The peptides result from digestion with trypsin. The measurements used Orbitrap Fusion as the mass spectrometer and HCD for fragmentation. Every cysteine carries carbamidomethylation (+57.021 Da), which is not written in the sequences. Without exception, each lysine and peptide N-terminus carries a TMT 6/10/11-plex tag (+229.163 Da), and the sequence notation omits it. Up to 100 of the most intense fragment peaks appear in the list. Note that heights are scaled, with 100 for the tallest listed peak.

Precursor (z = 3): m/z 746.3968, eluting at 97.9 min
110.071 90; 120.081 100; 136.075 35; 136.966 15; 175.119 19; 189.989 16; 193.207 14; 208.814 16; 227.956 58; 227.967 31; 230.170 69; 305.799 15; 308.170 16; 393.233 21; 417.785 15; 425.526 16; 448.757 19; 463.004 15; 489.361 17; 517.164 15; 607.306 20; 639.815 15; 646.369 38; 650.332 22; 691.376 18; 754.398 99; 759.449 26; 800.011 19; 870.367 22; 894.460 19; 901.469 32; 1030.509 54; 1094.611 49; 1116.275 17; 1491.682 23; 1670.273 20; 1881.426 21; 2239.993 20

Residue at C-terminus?
Arginine, symbol R.

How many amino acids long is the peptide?
A total of 16 residues.

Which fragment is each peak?
y1 +R 175.12
y5 646.37
y6 +L 759.45
y7^2+ +H 448.76
y9 +PT 1094.61
b1 +Y 393.23
b4 +FVD 754.40
b5 +F 901.47
b6 +E 1030.51
immonium H 110.07
immonium F 120.08
immonium Y 136.08
cleaved tag 230.17

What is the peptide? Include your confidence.
1. YFVDFEIPTHLTALWR (highly likely, 90%)

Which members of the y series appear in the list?
y1, y5, y6, y7 and y9.

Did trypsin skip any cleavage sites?
The peptide contains none.